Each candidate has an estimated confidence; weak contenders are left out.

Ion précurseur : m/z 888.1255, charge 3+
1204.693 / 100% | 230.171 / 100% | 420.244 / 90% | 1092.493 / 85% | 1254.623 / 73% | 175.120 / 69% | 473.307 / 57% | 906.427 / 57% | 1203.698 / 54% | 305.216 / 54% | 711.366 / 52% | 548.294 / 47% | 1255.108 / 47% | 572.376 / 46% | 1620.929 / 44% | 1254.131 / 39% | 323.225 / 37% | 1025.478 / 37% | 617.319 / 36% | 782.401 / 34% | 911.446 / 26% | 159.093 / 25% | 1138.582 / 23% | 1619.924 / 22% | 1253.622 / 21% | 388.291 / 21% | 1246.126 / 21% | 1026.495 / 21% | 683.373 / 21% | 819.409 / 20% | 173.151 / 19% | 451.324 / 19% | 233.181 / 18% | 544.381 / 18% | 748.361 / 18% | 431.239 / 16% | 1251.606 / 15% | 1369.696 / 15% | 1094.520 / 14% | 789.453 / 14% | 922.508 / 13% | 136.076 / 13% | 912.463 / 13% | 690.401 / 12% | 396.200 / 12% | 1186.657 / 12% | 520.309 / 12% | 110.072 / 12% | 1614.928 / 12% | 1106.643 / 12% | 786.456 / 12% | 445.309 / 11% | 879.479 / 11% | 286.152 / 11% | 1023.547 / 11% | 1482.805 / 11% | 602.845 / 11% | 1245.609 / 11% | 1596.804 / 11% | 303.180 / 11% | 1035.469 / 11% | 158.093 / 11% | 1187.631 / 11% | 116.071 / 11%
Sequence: [+304.2071]-DQYAENLK[+304.2071]GESAMWQQR
Chance of being right: 0.99
Calculated mass: 2661.3466 Da; Intensity explained: 43%; Protein: Golgin subfamily A member 2 (Golga2, Q921M4); Residues: 394-410; Protein's organism: Mus musculus; Measured neutral mass: 2661.355 Da; Order taken from the database: none
Peak annotations:
1204.693 / 100% <?> | 230.171 / 100% <?> | 420.244 / 90% <b1> | 1092.493 / 85% <y9> | 1254.623 / 73% <?> | 175.120 / 69% <y1> | 473.307 / 57% <?> | 906.427 / 57% <y7> | 1203.698 / 54% <?> | 305.216 / 54% <intact tag> | 711.366 / 52% <b3> | 548.294 / 47% <b2> | 1255.108 / 47% <?> | 572.376 / 46% <?> | 1620.929 / 44% <?> | 1254.131 / 39% <?> | 323.225 / 37% <?> | 1025.478 / 37% <b6> | 617.319 / 36% <y4> | 782.401 / 34% <b4> | 911.446 / 26% <b5> | 159.093 / 25% <imm W> | 1138.582 / 23% <b7> | 1619.924 / 22% <?> | 1253.622 / 21% <?> | 388.291 / 21% <?> | 1246.126 / 21% <?> | 1026.495 / 21% <?> | 683.373 / 21% <a3> | 819.409 / 20% <y6> | 173.151 / 19% <?> | 451.324 / 19% <?> | 233.181 / 18% <?> | 544.381 / 18% <?> | 748.361 / 18% <y5> | 431.239 / 16% <y3> | 1251.606 / 15% <?> | 1369.696 / 15% <?> | 1094.520 / 14% <?> | 789.453 / 14% <?> | 922.508 / 13% <?> | 136.076 / 13% <imm Y> | 912.463 / 13% <?> | 690.401 / 12% <?> | 396.200 / 12% <?> | 1186.657 / 12% <?> | 520.309 / 12% <a2> | 110.072 / 12% <?> | 1614.928 / 12% <?> | 1106.643 / 12% <?> | 786.456 / 12% <?> | 445.309 / 11% <?> | 879.479 / 11% <?> | 286.152 / 11% <y2-NH3> | 1023.547 / 11% <b13²⁺> | 1482.805 / 11% <?> | 602.845 / 11% <?> | 1245.609 / 11% <?> | 1596.804 / 11% <?> | 303.180 / 11% <y2> | 1035.469 / 11% <y8> | 158.093 / 11% <y1-NH3> | 1187.631 / 11% <?> | 116.071 / 11% <?>

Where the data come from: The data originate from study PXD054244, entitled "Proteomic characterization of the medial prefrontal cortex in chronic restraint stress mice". Source species: Mus musculus. Experimental condition: material: medial prefrontal cortex. The proteins underwent trypsin digestion. Data were collected on Orbitrap Fusion Lumos.